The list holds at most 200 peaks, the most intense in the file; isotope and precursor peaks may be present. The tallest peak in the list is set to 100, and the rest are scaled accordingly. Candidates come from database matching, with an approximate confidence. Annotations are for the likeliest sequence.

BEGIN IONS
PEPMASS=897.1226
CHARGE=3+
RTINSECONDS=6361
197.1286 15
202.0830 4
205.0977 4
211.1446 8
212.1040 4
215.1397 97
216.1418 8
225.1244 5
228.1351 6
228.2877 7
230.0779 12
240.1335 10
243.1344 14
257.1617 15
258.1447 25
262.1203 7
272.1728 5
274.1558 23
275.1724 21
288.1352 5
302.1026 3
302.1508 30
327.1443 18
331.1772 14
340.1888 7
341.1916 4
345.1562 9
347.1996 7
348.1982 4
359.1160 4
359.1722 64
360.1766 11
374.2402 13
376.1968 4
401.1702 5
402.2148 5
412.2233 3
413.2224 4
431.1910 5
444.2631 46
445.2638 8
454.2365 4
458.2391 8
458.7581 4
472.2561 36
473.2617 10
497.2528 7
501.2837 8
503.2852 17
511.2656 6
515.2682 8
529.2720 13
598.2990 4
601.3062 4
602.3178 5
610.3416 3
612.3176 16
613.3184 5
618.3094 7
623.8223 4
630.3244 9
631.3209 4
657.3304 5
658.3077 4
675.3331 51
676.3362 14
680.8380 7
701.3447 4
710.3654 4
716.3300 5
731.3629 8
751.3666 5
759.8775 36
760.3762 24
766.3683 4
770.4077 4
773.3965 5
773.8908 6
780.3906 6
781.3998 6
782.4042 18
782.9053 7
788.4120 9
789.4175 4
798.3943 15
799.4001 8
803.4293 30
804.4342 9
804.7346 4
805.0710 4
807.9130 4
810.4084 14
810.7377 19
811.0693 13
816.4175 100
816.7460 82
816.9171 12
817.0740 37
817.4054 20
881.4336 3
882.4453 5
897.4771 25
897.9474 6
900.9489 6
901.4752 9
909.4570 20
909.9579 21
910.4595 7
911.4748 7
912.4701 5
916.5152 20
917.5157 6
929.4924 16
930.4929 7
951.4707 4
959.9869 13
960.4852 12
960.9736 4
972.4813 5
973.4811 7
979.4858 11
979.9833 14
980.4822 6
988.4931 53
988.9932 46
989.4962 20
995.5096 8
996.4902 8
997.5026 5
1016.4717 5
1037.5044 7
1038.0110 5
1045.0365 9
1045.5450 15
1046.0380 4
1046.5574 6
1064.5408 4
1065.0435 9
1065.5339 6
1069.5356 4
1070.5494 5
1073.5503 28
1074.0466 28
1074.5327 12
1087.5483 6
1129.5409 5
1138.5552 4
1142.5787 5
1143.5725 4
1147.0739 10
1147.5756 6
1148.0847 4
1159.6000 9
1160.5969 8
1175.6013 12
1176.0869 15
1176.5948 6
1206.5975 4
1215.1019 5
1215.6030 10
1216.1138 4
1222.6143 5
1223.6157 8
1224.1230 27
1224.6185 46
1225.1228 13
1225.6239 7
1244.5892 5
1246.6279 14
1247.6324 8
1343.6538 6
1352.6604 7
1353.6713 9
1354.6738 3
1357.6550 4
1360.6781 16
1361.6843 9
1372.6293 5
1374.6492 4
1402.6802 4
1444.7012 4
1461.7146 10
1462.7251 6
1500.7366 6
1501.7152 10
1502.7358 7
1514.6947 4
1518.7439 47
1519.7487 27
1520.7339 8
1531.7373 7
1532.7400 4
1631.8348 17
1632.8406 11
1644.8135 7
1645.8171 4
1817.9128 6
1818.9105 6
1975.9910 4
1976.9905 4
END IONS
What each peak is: [(275.17, "y2"), (374.24, "y3"), (503.29, "y4"), (618.31, "y5"), (675.33, "y6"), (803.43, "y7"), (402.21, "y7++"), (916.52, "y8"), (458.76, "y8++"), (1045.55, "y9"), (1159.60, "y10"), (1246.63, "y11"), (623.82, "y11++"), (1360.68, "y12"), (680.84, "y12++"), (1461.71, "y13"), (731.36, "y13++"), (1518.74, "y14"), (759.88, "y14++"), (1631.83, "y15"), (816.42, "y15++"), (1817.91, "y16"), (909.46, "y16++"), (959.99, "y17++"), (1975.99, "y18"), (988.49, "y18++"), (1045.04, "y19++"), (1073.55, "y20++"), (1147.07, "y21++"), (1175.60, "y22++"), (1224.12, "y23++"), (243.13, "b2"), (340.19, "b3"), (601.31, "b6"), (1644.81, "b16"), (257.16, "y2-H2O"), (258.14, "y2-NH3"), (657.33, "y6-H2O"), (658.31, "y6-NH3"), (1142.58, "y10-NH3"), (1343.65, "y12-NH3"), (1444.70, "y13-NH3"), (1500.74, "y14-H2O"), (1501.72, "y14-NH3"), (751.37, "y14-NH3++"), (807.91, "y15-NH3++"), (900.95, "y16-NH3++"), (951.47, "y17-NH3++"), (979.49, "y18-H2O++"), (1064.54, "y20-H2O++"), (1065.04, "y20-NH3++"), (1138.56, "y21-NH3++"), (1215.10, "y23-H2O++"), (1215.60, "y23-NH3++"), (225.12, "b2-H2O"), (215.14, "a2"), (202.08, "internal NS"), (205.10, "internal GF"), (211.14, "internal IP"), (228.14, "internal VQ"), (262.12, "internal GFG"), (288.14, "internal TW"), (302.15, "internal PGF"), (327.14, "internal GTW-H2O"), (345.16, "internal GTW"), (359.17, "internal PGFG"), (401.17, "internal GDEV"), (458.24, "internal IGTW"), (472.26, "internal PGFGI"), (216.14, "a2 isotope"), (341.19, "b3 isotope"), (360.18, "internal PGFG isotope"), (473.26, "internal PGFGI isotope"), (676.34, "y6 isotope"), (760.38, "y14++ isotope"), (804.43, "y7 isotope"), (816.92, "y15++ isotope"), (909.96, "y16++ isotope"), (910.46, "y16++ 2nd isotope"), (917.52, "y8 isotope"), (960.49, "y17++ isotope"), (979.98, "y18-H2O++ isotope"), (980.48, "y18-H2O++ 2nd isotope"), (988.99, "y18++ isotope"), (989.50, "y18++ 2nd isotope"), (1046.56, "y9 isotope"), (1074.05, "y20++ isotope"), (1143.57, "y10-NH3 isotope"), (1147.58, "y21++ isotope"), (1148.08, "y21++ 2nd isotope"), (1160.60, "y10 isotope"), (1216.11, "y23-NH3++ isotope"), (1224.62, "y23++ isotope"), (1225.12, "y23++ 2nd isotope"), (1225.62, "y23++ 3rd isotope"), (1247.63, "y11 isotope"), (1361.68, "y12 isotope"), (1462.73, "y13 isotope"), (1519.75, "y14 isotope"), (1632.84, "y15 isotope"), (1645.82, "b16 isotope"), (1818.91, "y16 isotope"), (1976.99, "y18 isotope")]
Assignment: EIPGFGIGTWLGTNSNELKGDEVQK (almost certain)
Modifications: none | Error: +2.4 ppm | Cleavages seen: 22 of 24 | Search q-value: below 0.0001 | Source protein: Aldo-keto reductase (101746802, H9IVT6) | Organism: Bombyx mori | Precursor neutral mass: 2688.346 Da | Residues the ladder does not order: E1-I2, Q24-K25

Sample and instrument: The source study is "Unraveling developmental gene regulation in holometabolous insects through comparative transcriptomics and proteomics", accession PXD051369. The sample was prepared from Bombyx mori. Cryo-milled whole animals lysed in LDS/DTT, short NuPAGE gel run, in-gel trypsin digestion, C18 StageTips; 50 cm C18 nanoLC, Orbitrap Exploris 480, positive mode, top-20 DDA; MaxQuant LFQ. The sample: material: whole animal; time: pupa, day 3 post-pupation; stage: pupa. The sample was digested using trypsin. The measurements used Orbitrap Exploris 480 as the mass spectrometer and HCD for fragmentation.